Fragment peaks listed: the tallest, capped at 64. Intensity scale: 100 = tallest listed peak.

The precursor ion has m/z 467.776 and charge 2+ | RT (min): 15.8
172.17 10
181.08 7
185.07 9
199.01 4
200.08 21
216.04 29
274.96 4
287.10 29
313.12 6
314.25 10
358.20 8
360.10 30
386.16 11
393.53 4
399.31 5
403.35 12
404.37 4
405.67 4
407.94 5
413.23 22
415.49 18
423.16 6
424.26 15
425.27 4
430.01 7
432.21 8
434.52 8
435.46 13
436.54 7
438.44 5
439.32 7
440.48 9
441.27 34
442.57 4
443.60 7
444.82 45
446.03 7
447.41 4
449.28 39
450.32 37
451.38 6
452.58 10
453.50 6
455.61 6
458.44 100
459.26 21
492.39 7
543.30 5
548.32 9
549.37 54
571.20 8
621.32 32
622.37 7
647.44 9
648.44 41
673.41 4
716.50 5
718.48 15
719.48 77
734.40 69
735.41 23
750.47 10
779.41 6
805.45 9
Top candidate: SQAVK(+8)VER(+10)
ID confidence: 99%
Modified residues: a heavy SILAC label on K5 and a heavy SILAC label on R8; Formula: C26[13C]12H69N7[15N]6O13; Monoisotopic mass: 933.5362 Da; Intensity explained: 46%; Backbone bonds with an ion: 7 of 7; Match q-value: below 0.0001; Source protein: Probable branched-chain-amino-acid aminotransferase (ilvE, P63512); Protein's organism: Staphylococcus aureus
Peak annotations: 185.07 -> y1; 314.25 -> y2; 413.23 -> y3; 549.37 -> y4; 648.44 -> y5; 719.48 -> y6; 360.10 -> y6^2+; 424.26 -> y7^2+; 216.04 -> b2; 287.10 -> b3; 386.16 -> b4; 621.32 -> b6; 750.47 -> b7; 199.01 -> b2-NH3; 358.20 -> a4; 458.44 -> p-H2O^2+; 622.37 -> b6 M+1

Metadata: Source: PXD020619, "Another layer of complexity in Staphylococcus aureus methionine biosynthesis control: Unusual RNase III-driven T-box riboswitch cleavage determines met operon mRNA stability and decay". The analysed material came from Staphylococcus aureus subsp. aureus str. Newman. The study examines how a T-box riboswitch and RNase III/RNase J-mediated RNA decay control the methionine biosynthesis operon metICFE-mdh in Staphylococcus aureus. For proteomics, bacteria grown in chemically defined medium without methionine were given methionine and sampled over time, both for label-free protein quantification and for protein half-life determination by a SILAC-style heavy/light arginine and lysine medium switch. For digestion, trypsin was used. Peptide fragmentation: CID. Expect fragment mass errors of up to 0.5 m/z.